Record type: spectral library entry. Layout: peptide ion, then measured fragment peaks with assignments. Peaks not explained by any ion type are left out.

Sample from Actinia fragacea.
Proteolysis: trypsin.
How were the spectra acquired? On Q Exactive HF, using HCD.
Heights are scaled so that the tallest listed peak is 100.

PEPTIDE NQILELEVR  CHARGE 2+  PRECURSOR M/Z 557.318
101.072[4.0] <imm(Q)> | 158.092[4.1] <y1-17> | 175.119[14.7] <y1> | 226.084[5.1] <b2-17> | 243.109[100.0] <b2> | 328.200[5.3] <a3> |
356.193[17.6] <b3> | 372.178[4.1] <internal-ELE> | 516.315[21.5] <y4> | 627.346[6.8] <y5-18> | 645.356[69.2] <y5> | 758.440[80.4] <y6> |
871.523[13.8] <y7> | 999.587[16.8] <y8>
Estimated confidence: very strong, 98%

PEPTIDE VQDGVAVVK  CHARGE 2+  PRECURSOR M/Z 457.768
101.071[10.0] <imm(Q)> | 129.102[99.2] <y1-18> | 130.086[28.0] <y1-17> | 147.112[73.1] <y1> | 200.138[12.0] <a2> | 211.107[31.4] <b2-17> |
228.133[40.4] <b2> | 228.170[10.2] <y2-18> | 246.180[84.5] <y2> | 270.181[5.2] <internal-VAV> | 272.123[29.8] <internal-DGV> | 315.165[21.8] <a3> |
325.149[6.1] <b3-18> | 327.200[11.1] <internal-GVAV> | 343.159[57.2] <b3> | 345.248[25.4] <y3> | 383.154[15.3] <b4-17> | 399.227[35.1] <y8-18(2+)> |
416.284[38.0] <y4> | 449.258[9.2] <prec-17(2+)> | 552.275[4.9] <b6-18> | 553.257[11.0] <b6-17> | 572.368[31.7] <y6> | 687.400[100.0] <y7> |
797.444[5.4] <y8-18> | 798.431[43.3] <y8-17> | 815.458[22.4] <y8>
Estimated confidence: very strong, 99%

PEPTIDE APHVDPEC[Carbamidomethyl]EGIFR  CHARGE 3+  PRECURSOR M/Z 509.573
102.055[42.2] <imm(E)> | 110.071[50.5] <imm(H)> | 120.081[41.3] <imm(F)> | 133.043[83.4] <imm(C(cam))> | 158.092[8.3] <y1-17> | 175.118[36.0] <y1> |
260.628[8.0] <b5(2+)> | 305.160[18.5] <y2-17> | 306.154[12.3] <b3> | 322.186[30.3] <y2> | 347.100[7.3] <internal-C[Carbamidomethyl]EG> | 352.160[25.3] <internal-HVD> |
373.676[9.2] <b7(2+)> | 405.221[7.8] <b4> | 435.269[12.3] <y3> | 449.212[19.0] <internal-PHVD> | 492.290[100.0] <y4> | 502.238[12.8] <b5-18> |
520.249[57.0] <b5> | 603.320[11.5] <y5-18> | 617.300[10.7] <b6> | 621.332[54.0] <y5> | 746.342[22.0] <b7> | 781.362[47.4] <y6>
Estimated confidence: very strong, 99%